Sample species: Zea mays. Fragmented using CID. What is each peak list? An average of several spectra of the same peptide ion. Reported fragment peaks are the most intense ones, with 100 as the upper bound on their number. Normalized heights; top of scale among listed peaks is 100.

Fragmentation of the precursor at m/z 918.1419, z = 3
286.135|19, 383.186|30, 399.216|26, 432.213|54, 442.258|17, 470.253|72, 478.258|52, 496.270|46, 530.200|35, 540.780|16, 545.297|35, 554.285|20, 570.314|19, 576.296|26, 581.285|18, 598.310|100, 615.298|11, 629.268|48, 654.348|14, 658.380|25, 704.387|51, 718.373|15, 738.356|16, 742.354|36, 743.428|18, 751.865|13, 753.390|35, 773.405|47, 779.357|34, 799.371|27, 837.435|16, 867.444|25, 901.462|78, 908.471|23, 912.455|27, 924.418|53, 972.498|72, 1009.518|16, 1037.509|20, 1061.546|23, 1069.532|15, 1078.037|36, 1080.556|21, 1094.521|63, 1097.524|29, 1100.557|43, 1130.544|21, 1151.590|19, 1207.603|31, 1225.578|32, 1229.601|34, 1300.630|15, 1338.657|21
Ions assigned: y4 at 432.21; y5 +I at 545.30; y6 +L at 658.38; y7 +D at 773.41; y8 +Q at 901.46; y9 +A at 972.50; y10 +Q at 1100.56; y11 +E at 1229.60; y11++ at 615.30; y12 +A at 1300.63; y14++ +TT at 751.87; y22++ at 1078.04; b3 +GVE at 286.14; b4 +L at 399.22; b5 +A at 470.25; b6 +Q at 598.31; b9 +PTA at 867.44; b11 +AA at 1009.52; b12 +A at 1080.56; b13 +A at 1151.59; y22-NH3++ at 1069.53; b6-NH3 at 581.29; a5 at 442.26; a6 at 570.31; precursor-NH3+++ at 912.46
Candidate: GVELAQPTAAAAAVTTAEQAQDLIDAAR, probability 99%
Elemental formula: C116H194N34O43
Order taken from the database: G1-E3, P7-A9, D25-R28